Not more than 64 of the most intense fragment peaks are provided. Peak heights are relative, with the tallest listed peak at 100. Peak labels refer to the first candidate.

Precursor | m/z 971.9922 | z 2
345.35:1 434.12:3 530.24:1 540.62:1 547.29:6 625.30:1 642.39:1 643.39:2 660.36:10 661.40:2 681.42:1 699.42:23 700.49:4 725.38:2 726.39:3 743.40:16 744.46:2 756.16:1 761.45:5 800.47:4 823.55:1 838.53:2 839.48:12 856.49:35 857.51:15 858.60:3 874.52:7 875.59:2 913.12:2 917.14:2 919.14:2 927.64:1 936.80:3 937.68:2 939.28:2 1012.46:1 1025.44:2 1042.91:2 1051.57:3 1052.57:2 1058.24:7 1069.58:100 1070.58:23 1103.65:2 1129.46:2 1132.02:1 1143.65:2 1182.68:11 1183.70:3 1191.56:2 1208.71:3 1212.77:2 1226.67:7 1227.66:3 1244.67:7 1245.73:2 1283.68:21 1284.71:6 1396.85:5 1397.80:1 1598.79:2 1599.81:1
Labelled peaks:
mz,ion
434.12,b4
547.29,b5
643.39,b6-NH3
660.36,b6
661.40,b6 iso1
699.42,y6
700.49,y6 iso1
743.40,b7-H2O
744.46,b7-H2O iso1
761.45,b7
800.47,y7
856.49,b8-H2O
857.51,b8-H2O iso1
874.52,b8
875.59,b8 iso1
1051.57,y10-H2O
1069.58,y10
1070.58,y10 iso1
1143.65,b11
1182.68,y11
1183.70,y11 iso1
1226.67,b12-H2O
1227.66,b12-H2O iso1
1244.67,b12
1245.73,b12 iso1
1283.68,y12
1284.71,y12 iso1
1396.85,y13
1397.80,y13 iso1
1598.79,b15
1599.81,b15 iso1
Assignment: SSSD(+57.02)LITLPATTPPC(+57.02)PTK (uncertain, 55%); alternatively (+57.02)-SSSDLITLPATTPPC(+57.02)PTK (outside chance, 15%)
Localization is not certain.

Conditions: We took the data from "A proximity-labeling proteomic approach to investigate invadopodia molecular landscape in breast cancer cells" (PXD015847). Taxon: Homo sapiens. Recorded for this sample: strain: MDA-MB-231; material: cells; extract: avidin pulldown of biotinylated proteins. The proteins underwent trypsin digestion. What were the spectra measured on? LTQ Orbitrap Velos. Low-resolution MS/MS; allow 0.5 m/z on fragment masses.